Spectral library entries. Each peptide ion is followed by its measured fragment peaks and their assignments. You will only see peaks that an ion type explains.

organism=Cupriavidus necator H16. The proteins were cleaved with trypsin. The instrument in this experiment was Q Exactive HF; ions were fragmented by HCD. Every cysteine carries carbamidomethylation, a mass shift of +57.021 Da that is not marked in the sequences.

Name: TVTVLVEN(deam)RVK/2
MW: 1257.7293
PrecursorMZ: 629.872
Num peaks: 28
129.102 6 y(1)-H2O
130.087 3 y(1)-NH3
147.113 8 y(1)
173.129 100 a(2)
185.165 4 int VL-CO
201.124 61 b(2)
213.160 4 int VL
284.161 28 b(3)-H2O
302.171 28 b(3)
314.207 8 int TVL
383.229 23 b(4)-H2O
401.240 9 b(4)
402.283 12 y(3)
429.756 11 y(7)^2
479.289 6 y(8)^2
496.313 5 b(5)-H2O
514.324 4 b(5)
517.310 11 y(4)
529.814 28 y(9)^2
579.346 4 y(10)^2
620.868 4 precursor-H2O^2
646.352 26 y(5)
727.409 3 y(6)-H2O
745.420 52 y(6)
840.498 3 y(7)-H2O
858.505 64 y(7)
957.573 21 y(8)
1058.622 52 y(9)
Match confidence: secure, 99%